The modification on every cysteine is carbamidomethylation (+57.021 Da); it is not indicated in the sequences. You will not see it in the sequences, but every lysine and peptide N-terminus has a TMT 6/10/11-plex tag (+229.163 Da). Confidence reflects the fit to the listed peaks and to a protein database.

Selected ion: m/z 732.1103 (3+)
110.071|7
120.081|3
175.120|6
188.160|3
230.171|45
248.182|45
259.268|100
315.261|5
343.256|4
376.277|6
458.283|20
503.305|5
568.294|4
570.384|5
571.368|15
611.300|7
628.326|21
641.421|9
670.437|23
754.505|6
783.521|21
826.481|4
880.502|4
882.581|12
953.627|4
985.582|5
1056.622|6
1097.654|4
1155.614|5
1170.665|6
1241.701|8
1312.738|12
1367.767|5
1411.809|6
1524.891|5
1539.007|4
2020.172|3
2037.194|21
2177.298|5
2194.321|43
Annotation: 175.120 is y1 +R | 628.326 is y5 | 985.582 is y6 +K | 1056.622 is y7 +A | 1170.665 is y8 +N | 1241.701 is y9 +A | 1312.738 is y10 +A | 1411.809 is y11 +V | 1524.891 is y12 +L | 343.256 is b1 +L | 458.283 is b2 +D | 571.368 is b3 +L | 670.437 is b4 +V | 783.521 is b5 +L | 953.627 is b7 +VA | 611.300 is y5-NH3 | 315.261 is a1 | 2194.321 is precursor | 230.171 is tag ion
Candidates: {"LDLVLVAANAKPPVCR": 0.99}
Elemental formula: C93[13C]8H174N24[15N]2O25S
Monoisotopic mass: 2193.3073 Da
Mass error: +0.8 ppm
Share of listed intensity explained: 50%
From protein: Translation initiation factor IF-3 (infC, P55872)
Location: 44-59
Neutral mass: 2193.309 Da
Peptide ends: one end was not made by the enzyme

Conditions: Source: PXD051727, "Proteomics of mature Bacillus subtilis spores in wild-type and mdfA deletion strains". Sampled organism(s): Bacillus subtilis PY79. Experimental condition: strain: PY79; material: mature spores; extract: high pH reversed-phase peptide fraction; fraction: 8. Enzymatic digestion was performed using trypsin. Instrument of acquisition: Orbitrap Fusion.